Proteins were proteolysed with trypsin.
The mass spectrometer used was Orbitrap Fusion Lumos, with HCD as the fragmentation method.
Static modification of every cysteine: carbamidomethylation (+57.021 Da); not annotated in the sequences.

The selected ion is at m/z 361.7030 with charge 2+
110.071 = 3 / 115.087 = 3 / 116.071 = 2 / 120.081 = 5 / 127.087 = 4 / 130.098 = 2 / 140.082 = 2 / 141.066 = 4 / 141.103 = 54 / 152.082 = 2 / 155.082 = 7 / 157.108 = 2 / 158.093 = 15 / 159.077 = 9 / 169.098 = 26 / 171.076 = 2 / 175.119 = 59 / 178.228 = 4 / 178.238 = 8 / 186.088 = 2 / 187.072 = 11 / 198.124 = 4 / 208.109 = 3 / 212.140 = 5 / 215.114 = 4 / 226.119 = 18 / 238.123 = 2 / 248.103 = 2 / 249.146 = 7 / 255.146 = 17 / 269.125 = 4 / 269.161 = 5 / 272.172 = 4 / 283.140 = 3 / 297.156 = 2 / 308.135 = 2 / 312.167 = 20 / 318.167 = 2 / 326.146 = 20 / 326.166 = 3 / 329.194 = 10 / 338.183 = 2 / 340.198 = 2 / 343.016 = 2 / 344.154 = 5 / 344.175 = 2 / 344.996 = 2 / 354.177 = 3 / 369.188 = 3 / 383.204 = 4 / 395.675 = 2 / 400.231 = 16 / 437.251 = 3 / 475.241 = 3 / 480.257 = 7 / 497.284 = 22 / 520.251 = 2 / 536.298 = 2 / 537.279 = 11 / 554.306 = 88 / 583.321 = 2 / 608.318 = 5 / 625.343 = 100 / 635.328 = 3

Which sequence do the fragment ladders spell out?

With a charge of 2+, the precursor at m/z 361.7030 amounts to 721.391 Da as a neutral molecule.

y fragments, read from the C-terminus, starting with one water and one proton (19.018):
y1 175.119: +156.101 = R
y2 272.172: +97.053 = P
y3 329.194: +57.022 = G
y4 400.231: +71.037 = A
y5 497.284: +97.053 = P
y6 554.306: +57.022 = G
y7 625.343: +71.037 = A
Delta mass, final y ion to intact peptide (MH+): 97.06 = P

b series (read from the N-terminus; start 1.007, a proton):
b2 169.098: +168.091 = a gap that fits A + P (order open)
b3 226.119: +57.021 = G

The assignment is PAGPAGPR, and calculation gives its mass as 721.387 Da.

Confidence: secure, 99%
Peak assignments: int. GP-CO at 127.09, a2 at 141.10, int. GP at 155.08, y1-H2O at 157.11, y1-NH3 at 158.09, b2 at 169.10, y1 at 175.12, a3 at 198.12, b3-H2O at 208.11, b3 at 226.12, y5^2+ at 249.15, y2-NH3 at 255.15, y2 at 272.17, int. GPAG at 283.14, int. AGPA at 297.16, y3-NH3 at 312.17, y3 at 329.19, y4-NH3 at 383.20, y4 at 400.23, y5-NH3 at 480.26, y5 at 497.28, y6-NH3 at 537.28, y6 at 554.31, y7-NH3 at 608.32, y7 at 625.34